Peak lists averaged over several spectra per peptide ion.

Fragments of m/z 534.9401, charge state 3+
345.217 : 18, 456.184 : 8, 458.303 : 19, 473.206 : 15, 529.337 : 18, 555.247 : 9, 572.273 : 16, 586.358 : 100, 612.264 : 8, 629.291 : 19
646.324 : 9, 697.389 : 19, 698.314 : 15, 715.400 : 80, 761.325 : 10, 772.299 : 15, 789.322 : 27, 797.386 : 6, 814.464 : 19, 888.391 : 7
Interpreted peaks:
- 345.217: y3
- 458.303: y4
- 529.337: y5
- 586.358: y6
- 715.400: y7
- 814.464: y8
- 473.206: b4
- 572.273: b5
- 629.291: b6
- 789.322: b7
- 888.391: b8
- 697.389: y7-H2O
- 456.184: b4-NH3
- 555.247: b5-NH3
- 612.264: b6-NH3
- 772.299: b7-NH3
- 761.325: a7
Best match: NPNFVGC(cam)VEGALGIR
Match confidence: 99%
Not ruled out: none in contention
PTMs: carbamidomethylation on C7
Molecular formula: C69H111N21O21S
Monoisotopic mass: 1601.7984 Da
Explained intensity: 93%
Backbone bonds with an ion: 9 of 14

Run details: Organism(s): Zea mays. The fragmentation method was CID.